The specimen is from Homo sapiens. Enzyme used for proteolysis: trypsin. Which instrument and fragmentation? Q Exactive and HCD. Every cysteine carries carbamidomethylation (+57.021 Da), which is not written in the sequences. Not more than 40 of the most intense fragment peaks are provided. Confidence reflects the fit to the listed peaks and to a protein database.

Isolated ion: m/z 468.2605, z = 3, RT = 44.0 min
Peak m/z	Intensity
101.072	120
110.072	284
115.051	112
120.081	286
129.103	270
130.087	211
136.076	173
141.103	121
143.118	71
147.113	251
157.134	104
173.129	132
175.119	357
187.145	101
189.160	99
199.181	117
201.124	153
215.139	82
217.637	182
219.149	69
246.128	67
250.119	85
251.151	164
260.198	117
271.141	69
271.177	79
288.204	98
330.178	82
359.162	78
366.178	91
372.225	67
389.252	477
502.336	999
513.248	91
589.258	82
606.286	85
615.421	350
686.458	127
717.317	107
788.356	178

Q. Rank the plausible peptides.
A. SK(gg)GSDQAIITLR
Confidence in the match: 99%

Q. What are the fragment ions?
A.
  175.119 y1
  288.204 y2
  389.252 y3
  502.336 y4
  615.421 y5
  686.458 y6
  330.178 b2
  589.258 b5
  717.317 b6
  359.162 b6^2+
  788.356 b7
  271.177 y2-NH3
  372.225 y3-NH3
  187.145 internal-IT-CO
  215.139 internal-IT
  101.072 Q immonium

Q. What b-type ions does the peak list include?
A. b2, b5, b6 and b7.

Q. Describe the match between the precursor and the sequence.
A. Calculated m/z: 468.2598; error: +1.5 ppm.